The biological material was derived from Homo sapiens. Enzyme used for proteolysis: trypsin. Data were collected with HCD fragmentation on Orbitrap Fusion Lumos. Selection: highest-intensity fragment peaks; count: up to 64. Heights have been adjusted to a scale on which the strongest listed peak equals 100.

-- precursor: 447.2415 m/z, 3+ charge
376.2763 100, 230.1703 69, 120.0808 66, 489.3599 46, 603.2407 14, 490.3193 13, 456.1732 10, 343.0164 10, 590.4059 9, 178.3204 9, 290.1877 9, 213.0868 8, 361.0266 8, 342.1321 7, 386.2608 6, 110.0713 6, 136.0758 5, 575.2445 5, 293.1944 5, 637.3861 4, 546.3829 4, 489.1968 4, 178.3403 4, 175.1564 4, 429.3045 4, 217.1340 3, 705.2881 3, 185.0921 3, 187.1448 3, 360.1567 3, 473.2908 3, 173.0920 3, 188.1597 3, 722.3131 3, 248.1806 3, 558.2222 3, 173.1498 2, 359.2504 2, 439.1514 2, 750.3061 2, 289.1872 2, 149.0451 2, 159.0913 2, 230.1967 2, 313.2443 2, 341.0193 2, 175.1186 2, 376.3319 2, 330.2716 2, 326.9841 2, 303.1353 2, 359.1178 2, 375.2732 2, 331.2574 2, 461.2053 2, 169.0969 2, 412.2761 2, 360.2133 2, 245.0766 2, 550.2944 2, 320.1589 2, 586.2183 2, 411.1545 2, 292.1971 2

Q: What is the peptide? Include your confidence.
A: FPDENFTLK(tmt)
Confidence in the match: very high

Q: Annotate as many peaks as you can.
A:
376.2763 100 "y1+", 230.1703 69 "tag ion", 120.0808 66 "Imm-F", 489.3599 46 "y2+", 603.2407 14 "b5+", 490.3193 13 "unassigned", 456.1732 10 "int PDEN", 343.0164 10 "unassigned", 590.4059 9 "y3+", 178.3204 9 "unassigned", 290.1877 9 "unassigned", 213.0868 8 "int PD", 361.0266 8 "unassigned", 342.1321 7 "int PDE", 386.2608 6 "unassigned", 110.0713 6 "unassigned", 136.0758 5 "unassigned", 575.2445 5 "a5+", 293.1944 5 "unassigned", 637.3861 4 "unassigned", 546.3829 4 "unassigned", 489.1968 4 "b4+", 178.3403 4 "unassigned", 175.1564 4 "unassigned", 429.3045 4 "unassigned", 217.1340 3 "a2+", 705.2881 3 "unassigned", 185.0921 3 "int PD-CO", 187.1448 3 "unassigned", 360.1567 3 "b3+", 473.2908 3 "unassigned", 173.0920 3 "unassigned", 188.1597 3 "unassigned", 722.3131 3 "a6+", 248.1806 3 "unassigned", 558.2222 3 "unassigned", 173.1498 2 "unassigned", 359.2504 2 "y1-NH3+", 439.1514 2 "unassigned", 750.3061 2 "b6+", 289.1872 2 "unassigned", 149.0451 2 "unassigned", 159.0913 2 "unassigned", 230.1967 2 "unassigned", 313.2443 2 "unassigned", 341.0193 2 "unassigned", 175.1186 2 "unassigned", 376.3319 2 "unassigned", 330.2716 2 "unassigned", 326.9841 2 "unassigned", 303.1353 2 "unassigned", 359.1178 2 "int DEN", 375.2732 2 "unassigned", 331.2574 2 "unassigned", 461.2053 2 "a4+", 169.0969 2 "unassigned", 412.2761 2 "unassigned", 360.2133 2 "unassigned", 245.0766 2 "int DE", 550.2944 2 "unassigned", 320.1589 2 "unassigned", 586.2183 2 "b5-NH3+", 411.1545 2 "unassigned", 292.1971 2 "unassigned"

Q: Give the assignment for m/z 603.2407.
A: The peak at m/z 603.2407 is assigned to b5+, which represents the first 5 residues (FPDEN), charge 1+.

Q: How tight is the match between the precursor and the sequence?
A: By calculation the m/z is 447.2414, which means an error of +0.3 ppm.

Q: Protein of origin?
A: Peptidyl-prolyl cis-trans isomerase F, mitochondrial (PPIF, P30405), residues 125 to 133.

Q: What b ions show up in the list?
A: b3, b4, b5 and b6.